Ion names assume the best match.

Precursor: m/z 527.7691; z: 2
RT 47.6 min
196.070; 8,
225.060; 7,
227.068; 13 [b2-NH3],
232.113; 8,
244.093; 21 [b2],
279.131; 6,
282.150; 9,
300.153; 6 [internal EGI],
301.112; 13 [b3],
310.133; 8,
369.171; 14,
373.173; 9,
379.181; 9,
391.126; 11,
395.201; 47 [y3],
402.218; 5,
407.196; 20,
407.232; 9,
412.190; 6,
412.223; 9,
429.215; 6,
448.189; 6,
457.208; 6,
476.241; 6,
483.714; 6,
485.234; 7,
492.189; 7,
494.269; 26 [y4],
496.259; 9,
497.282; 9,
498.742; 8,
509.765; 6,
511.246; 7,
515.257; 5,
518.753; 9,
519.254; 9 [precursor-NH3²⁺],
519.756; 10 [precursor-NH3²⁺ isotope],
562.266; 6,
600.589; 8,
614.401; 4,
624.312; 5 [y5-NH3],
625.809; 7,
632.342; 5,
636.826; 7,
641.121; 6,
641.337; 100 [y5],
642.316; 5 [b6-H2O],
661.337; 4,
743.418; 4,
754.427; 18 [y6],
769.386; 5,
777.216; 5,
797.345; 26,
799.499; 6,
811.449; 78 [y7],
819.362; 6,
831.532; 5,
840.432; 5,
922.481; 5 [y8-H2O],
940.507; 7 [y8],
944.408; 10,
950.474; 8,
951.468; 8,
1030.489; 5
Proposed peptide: NEGIFVGYR
Conf.: almost certain
Mods: none
Elemental formula: C48H71N13O14
Monoisotopic mass: 1053.5243 Da
Precursor error: -0.7 ppm
Backbone bonds with an ion: 6 of 8
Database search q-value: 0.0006
Precursor neutral mass: 1053.524 Da

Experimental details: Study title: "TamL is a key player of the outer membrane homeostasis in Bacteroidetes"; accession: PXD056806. The sample was taken from Flavobacterium johnsoniae. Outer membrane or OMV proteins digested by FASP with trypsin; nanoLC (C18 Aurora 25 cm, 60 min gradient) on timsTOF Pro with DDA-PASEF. Sample details: medium: CYE medium. The digestion used trypsin. These spectra were measured on timsTOF Pro.